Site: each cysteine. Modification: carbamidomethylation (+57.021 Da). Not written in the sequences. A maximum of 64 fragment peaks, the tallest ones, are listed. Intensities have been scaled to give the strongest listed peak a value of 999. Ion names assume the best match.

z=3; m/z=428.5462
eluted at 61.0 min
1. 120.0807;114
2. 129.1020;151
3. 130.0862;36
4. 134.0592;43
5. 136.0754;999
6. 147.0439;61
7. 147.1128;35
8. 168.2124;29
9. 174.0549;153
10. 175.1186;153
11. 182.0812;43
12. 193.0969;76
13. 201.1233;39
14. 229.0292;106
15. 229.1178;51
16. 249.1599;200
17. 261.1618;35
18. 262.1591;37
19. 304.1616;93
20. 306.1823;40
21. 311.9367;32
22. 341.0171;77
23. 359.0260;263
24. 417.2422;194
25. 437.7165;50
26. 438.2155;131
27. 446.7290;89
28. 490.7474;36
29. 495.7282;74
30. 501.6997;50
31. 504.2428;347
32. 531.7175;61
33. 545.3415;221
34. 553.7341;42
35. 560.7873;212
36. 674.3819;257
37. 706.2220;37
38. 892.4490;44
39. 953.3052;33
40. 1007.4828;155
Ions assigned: 175.12 = y1; 304.16 = y2; 417.24 = y3; 545.34 = y4; 674.38 = y5; 892.45 = y6; 446.73 = y6²⁺; 1007.48 = y7; 504.24 = y7²⁺; 560.79 = y8²⁺; 490.75 = b7²⁺; 437.72 = y6-H2O²⁺; 438.22 = y6-NH3²⁺; 495.73 = y7-NH3²⁺; 249.16 = a2; 201.12 = internal-ID-CO; 229.12 = internal-ID; 136.08 = immonium Y
Match: YIDW[+31.9898]EKLER
Certainty: 90%
PTMs: dioxidation on W4
Formula: C58H86N14O19
Intensity explained: 68%
Cleavages seen: 8 of 8
From protein: Protein kinase C beta type (PRKCB, P05771)
Taxon: Homo sapiens
Measured neutral mass: 1282.617 Da

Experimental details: Sample species: Homo sapiens. Conditions of this sample: material: frontal cortex; clinical group: Alzheimer's disease. Proteolysis: trypsin. Precursors were fragmented using HCD; instrument: Orbitrap Eclipse.